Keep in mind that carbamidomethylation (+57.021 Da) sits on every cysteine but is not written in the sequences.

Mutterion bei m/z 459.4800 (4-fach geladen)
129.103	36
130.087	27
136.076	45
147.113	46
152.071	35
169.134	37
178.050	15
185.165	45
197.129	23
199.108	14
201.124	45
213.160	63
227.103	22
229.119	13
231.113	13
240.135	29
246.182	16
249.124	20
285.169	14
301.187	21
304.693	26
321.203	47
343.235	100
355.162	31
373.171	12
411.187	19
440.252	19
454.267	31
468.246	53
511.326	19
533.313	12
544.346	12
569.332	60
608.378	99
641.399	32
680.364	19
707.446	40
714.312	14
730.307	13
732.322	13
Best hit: EKDIM(+15.99)DLYNQPEPVK (confidence 90%)
Modified residues: oxidation on M5 | Chemical formula: C80H127N19O28S | Calculated mass: 1833.8819 Da | Error: +4.9 ppm | Share of listed intensity explained: 42% | Residues whose order the peaks leave open: E1-D3, I4-Q10, P11-E12
Annotated peaks: {"343.235": "y3", "569.332": "y5", "468.246": "b4-H2O", "147.113": "y1", "136.076": "imm Y", "129.103": "y1-H2O", "454.267": "y4-H2O", "355.162": "b3-H2O", "240.135": "b2-H2O", "130.087": "y1-NH3", "680.364": "y6-NH3", "246.182": "y2", "285.169": "y5(2+)", "730.307": "b6-H2O", "373.171": "b3"}

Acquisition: The biological source of the sample is Homo sapiens. The peptides result from digestion with trypsin. Note that fragmentation was by HCD.